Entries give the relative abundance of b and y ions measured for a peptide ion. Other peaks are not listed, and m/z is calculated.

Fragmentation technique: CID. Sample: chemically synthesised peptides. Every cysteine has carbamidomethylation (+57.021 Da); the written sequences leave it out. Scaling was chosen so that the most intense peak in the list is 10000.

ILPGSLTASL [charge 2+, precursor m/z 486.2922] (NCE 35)
BEGIN PEAKS
219.134[2202] y2
227.175[3992] b2
290.171[1108] y3
324.228[357] b3
381.250[421] b4
391.219[7291] y4
468.282[10000] b5
504.303[2422] y5
581.366[9665] b6
591.335[461] y6
648.356[200] y7
682.413[1727] b7
745.409[8791] y8
753.451[3525] b8
840.483[6819] b9
858.493[632] y9
END PEAKS

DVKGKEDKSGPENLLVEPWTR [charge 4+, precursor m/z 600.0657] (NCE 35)
BEGIN PEAKS
175.119[76] y1
215.103[89] b2
231.627[47] y3^2
258.133[11] b7^3
264.661[1] b5^2
276.167[349] y2
280.153[2100] y4^2
329.182[10] b6^2
329.842[10] b9^3
343.198[41] b3
344.674[365] y5^2
381.200[9] b11^3
386.695[122] b7^2
394.208[1300] y6^2
400.219[6] b4
424.214[22] b12^3
450.743[1089] b8^2
450.751[1089] y7^2
462.228[701] b13^3
462.246[701] y3
494.259[3635] b9^2
507.293[159] y8^2
522.770[1442] b10^2
559.299[7793] y4
571.296[10000] b11^2
580.969[544] y15^3
635.817[563] b12^2
657.357[77] b6
666.681[36] y17^3
677.362[27] y11^2
685.688[210] y18^3
688.341[5347] y5
692.839[957] b13^2
705.872[18] y12^2
728.387[117] y19^3
749.381[5283] b14^2
749.388[5283] y13^2
772.384[79] b7
787.410[8081] y6
805.923[7100] b15^2
855.457[3076] b16^2
870.949[758] y15^2
900.479[1266] b8
900.494[1266] y7
919.978[2517] b17^2
935.471[1] y16^2
968.505[3] b18^2
987.511[5] b9
999.518[7] y17^2
1013.578[33] y8
1044.532[15] b10
1061.544[3] b19^2
1270.627[3] b12
1353.716[2] y11
1497.754[3] b14
1497.770[3] y13
END PEAKS

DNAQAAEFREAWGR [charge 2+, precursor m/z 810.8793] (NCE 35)
BEGIN PEAKS
230.077[34] b2
232.140[34] y2
301.114[117] b3
418.220[131] y3
429.173[56] b4
461.238[602] y7^2
489.257[660] y4
500.210[96] b5
502.233[15] b9^2
525.759[41] y8^2
561.278[110] y9^2
571.247[26] b6
596.797[140] y10^2
602.273[18] b11^2
618.299[333] y5
660.826[134] y11^2
696.344[320] y12^2
700.290[52] b7
723.823[22] b13^2
753.366[10000] y13^2
774.401[37] y6
847.358[18] b8
921.469[487] y7
1003.459[138] b9
1050.512[40] y8
1121.549[56] y9
1132.502[678] b10
1192.586[65] y10
1203.539[238] b11
1320.644[6] y11
1389.618[150] b12
1391.682[2] y12
1446.640[260] b13
END PEAKS

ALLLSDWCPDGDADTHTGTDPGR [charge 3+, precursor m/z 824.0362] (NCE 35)
BEGIN PEAKS
232.140[3] y2
273.138[15] y5^2
298.213[975] b3
329.193[2003] y3
352.172[45] y7^2
411.297[492] b4
444.220[52] y4
471.225[129] y9^2
498.329[341] b5
528.739[81] y10^2
545.268[115] y5
564.257[400] y11^2
602.289[164] y6
613.356[574] b6
621.771[111] y12^2
650.282[367] y13^2
703.337[237] y7
707.795[297] y14^2
756.321[3003] y15^2
799.435[1213] b7
836.337[2200] y16^2
840.396[60] y8
884.386[43] b16^2
929.376[3540] y17^2
941.444[534] y9
959.466[1225] b8
986.890[3560] y18^2
1013.944[161] b19^2
1030.406[10000] y19^2
1056.470[74] y10
1056.518[74] b9
1071.458[1577] b20^2
1086.948[3806] y20^2
1119.984[103] b21^2
1127.508[178] y11
1143.490[1084] y21^2
1148.495[43] b22^2
1171.545[124] b10
1200.032[21] y22^2
1228.567[75] b11
1242.535[15] y12
1299.556[200] y13
1343.594[494] b12
1414.583[57] y14
1414.631[57] b13
1511.636[76] y15
1529.658[210] b14
1630.705[8] b15
1671.666[7] y16
END PEAKS

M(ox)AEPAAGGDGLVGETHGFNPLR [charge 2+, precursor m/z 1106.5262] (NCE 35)
BEGIN PEAKS
385.256[544] y3
445.175[138] b4
499.299[471] y4
516.212[84] b5
587.249[569] b6
644.271[319] b7
646.367[168] y5
670.359[105] y12^2
703.389[1450] y6
755.336[226] b16^2
756.384[232] y14^2
784.894[308] y15^2
813.405[915] y16^2
816.319[712] b9
840.448[1256] y7
848.924[665] y17^2
857.380[135] b18^2
873.341[292] b10
884.442[410] y18^2
914.402[214] b19^2
932.969[10000] y19^2
941.495[2181] y8
962.928[193] b20^2
986.425[1078] b11
997.490[1315] y20^2
1070.538[2362] y9
1085.493[1548] b12
1127.559[4167] y10
1142.515[182] b13
1226.628[1355] y11
1271.557[344] b14
1339.712[70] y12
1372.605[396] b15
1396.733[3909] y13
1509.664[967] b16
1511.760[298] y14
1566.685[158] b17
1568.782[598] y15
1625.803[1833] y16
1696.840[638] y17
1713.754[270] b18
1827.797[412] b19
1864.930[905] y19
1924.849[83] b20
END PEAKS

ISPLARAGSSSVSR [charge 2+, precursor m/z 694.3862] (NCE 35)
BEGIN PEAKS
201.123[87] b2
262.151[505] y2
298.176[378] b3
340.172[45] y7^2
355.221[79] b7^2
361.219[380] y3
411.260[303] b4
427.248[115] b9^2
448.251[620] y4
453.741[354] y9^2
482.297[322] b5
489.260[660] y10^2
514.280[263] b11^2
535.283[821] y5
545.802[199] y11^2
563.814[368] b12^2
594.328[5527] y12^2
607.330[235] b13^2
622.315[981] y6
637.844[1079] y13^2
638.398[2905] b6
679.337[10000] y7
709.436[288] b7
750.374[6670] y8
766.457[401] b8
853.489[344] b9
906.475[220] y9
940.521[425] b10
977.512[179] y10
1027.553[716] b11
1090.596[127] y11
1126.621[1631] b12
1187.649[117] y12
1213.654[2214] b13
1274.681[17] y13
END PEAKS

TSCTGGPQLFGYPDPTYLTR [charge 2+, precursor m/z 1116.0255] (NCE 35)
BEGIN PEAKS
349.118[5] b3
389.251[298] y3
450.165[21] b4
507.187[31] b5
552.314[433] y4
564.208[34] b6
653.362[74] y5
661.261[31] b7
750.414[5781] y6
789.320[336] b8
834.425[463] y14^2
862.936[233] y15^2
865.441[312] y7
891.446[378] y16^2
902.404[989] b9
941.970[382] y17^2
962.494[10000] y8
1021.986[570] y18^2
1049.472[1747] b10
1065.502[166] y19^2
1106.494[241] b11
1125.557[1037] y9
1182.579[6436] y10
1269.557[3076] b12
1329.647[3967] y11
1366.610[82] b13
1442.731[1066] y12
1481.637[1484] b14
1570.790[69] y13
1578.689[18] b15
1667.843[811] y14
1679.737[203] b16
1724.864[371] y15
1781.886[352] y16
1842.800[263] b17
1882.933[112] y17
1955.884[155] b18
END PEAKS

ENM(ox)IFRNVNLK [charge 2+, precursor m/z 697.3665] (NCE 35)
BEGIN PEAKS
244.093[613] b2
260.197[1898] y2
294.179[23] y5^2
374.240[2222] y3
391.128[1069] b3
404.195[240] b6^2
445.764[113] y7^2
461.216[223] b7^2
473.308[610] y4
502.306[828] y8^2
504.212[886] b4
567.772[1951] b9^2
575.824[1935] y9^2
587.351[1072] y5
624.314[3728] b10^2
632.845[10000] y10^2
651.281[1732] b5
743.452[1820] y6
807.382[806] b6
890.521[2482] y7
921.425[840] b7
1003.605[2238] y8
1020.493[3833] b8
1134.536[3469] b9
1150.640[250] y9
1247.620[4724] b10
1264.683[109] y10
END PEAKS

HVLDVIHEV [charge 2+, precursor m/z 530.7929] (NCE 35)
BEGIN PEAKS
233.126[7] b4^2
237.135[3347] b2
247.129[203] y2
249.140[210] y4^2
339.203[13] b6^2
350.219[429] b3
356.187[20] y6^2
384.188[2089] y3
407.732[5405] b7^2
462.263[32] y8^2
465.246[1406] b4
472.253[10000] b8^2
497.272[417] y4
564.314[738] b5
596.340[1175] y5
677.398[3315] b6
711.367[847] y6
814.457[1083] b7
824.451[6118] y7
923.520[938] y8
943.500[28] b8
END PEAKS

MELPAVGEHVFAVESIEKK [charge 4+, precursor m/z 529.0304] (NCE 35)
BEGIN PEAKS
173.116[93] y4^3
202.127[43] y5^3
202.629[43] y3^2
245.141[142] y6^3
259.171[118] y4^2
261.090[1771] b2
275.208[247] y2
278.164[25] y7^3
302.687[240] y5^2
367.208[51] y6^2
374.174[654] b3
404.250[80] y3
429.575[164] y11^3
452.261[57] y8^2
471.227[268] b4
491.596[775] y13^3
517.334[843] y4
542.264[212] b5
548.298[188] y15^3
575.329[172] y10^2
580.649[10000] y16^3
604.366[318] y5
618.344[6196] y17^3
641.318[493] b12^2
641.333[493] b6
656.336[186] b18^3
661.358[1017] y18^3
698.354[437] b7
708.380[187] y12^2
733.409[214] y6
736.891[1074] y13^2
755.374[114] b14^2
786.425[530] y14^2
798.890[133] b15^2
821.944[598] y15^2
827.397[59] b8
832.477[65] y7
855.432[77] b16^2
870.470[1048] y16^2
903.515[53] y8
1050.583[41] y9
1281.630[32] b12
END PEAKS

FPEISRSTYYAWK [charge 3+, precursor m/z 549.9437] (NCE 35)
BEGIN PEAKS
245.128[609] b2
284.150[118] y4^2
333.192[139] y2
365.682[379] y5^2
365.698[379] b6^2
374.171[277] b3
404.229[149] y3
409.214[106] b7^2
416.205[17] y6^2
459.721[232] y7^2
459.738[232] b8^2
487.255[123] b4
537.772[533] y8^2
541.269[900] b9^2
567.293[476] y4
574.287[16] b5
581.288[1149] y9^2
637.830[2269] y10^2
658.320[202] b11^2
702.351[10000] y11^2
730.356[319] y5
730.388[319] b6
750.878[6821] y12^2
751.359[6821] b12^2
817.420[22] b7
831.404[52] y6
918.436[105] y7
918.468[105] b8
1074.537[5] y8
1081.531[27] b9
1244.595[11] b10
1315.632[50] b11
END PEAKS